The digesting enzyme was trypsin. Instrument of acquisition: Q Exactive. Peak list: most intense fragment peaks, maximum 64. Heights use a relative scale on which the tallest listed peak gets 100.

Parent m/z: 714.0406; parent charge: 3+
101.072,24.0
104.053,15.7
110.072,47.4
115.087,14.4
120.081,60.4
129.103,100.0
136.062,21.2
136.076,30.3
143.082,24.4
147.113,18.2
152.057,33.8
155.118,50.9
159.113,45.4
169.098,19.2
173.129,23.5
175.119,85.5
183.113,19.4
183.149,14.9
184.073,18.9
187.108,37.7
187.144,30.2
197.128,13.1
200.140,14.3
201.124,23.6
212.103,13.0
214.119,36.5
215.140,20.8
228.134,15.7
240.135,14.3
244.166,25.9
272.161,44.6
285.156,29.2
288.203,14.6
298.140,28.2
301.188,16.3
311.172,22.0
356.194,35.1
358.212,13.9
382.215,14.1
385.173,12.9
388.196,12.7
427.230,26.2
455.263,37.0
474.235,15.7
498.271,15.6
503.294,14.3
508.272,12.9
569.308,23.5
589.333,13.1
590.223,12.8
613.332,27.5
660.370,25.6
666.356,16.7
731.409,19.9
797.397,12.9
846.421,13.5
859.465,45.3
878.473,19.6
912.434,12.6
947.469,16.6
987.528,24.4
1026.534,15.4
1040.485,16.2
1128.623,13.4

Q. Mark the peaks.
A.
y1 +R	175.12
y5	589.33
y6 +A	660.37
y7 +A	731.41
y9 +GA	859.47
y10 +Q	987.53
b2 +AA	143.08
b3 +A	214.12
b4 +A	285.16
b5 +A	356.19
b6 +A	427.23
b7 +A	498.27
b8 +A	569.31
y24-17(2+)	1026.53
a2	115.09
internal ATV	272.16
imm Q	101.07

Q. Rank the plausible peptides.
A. AAAAAAAAQGAASAVQGAAATVVDR [0.99]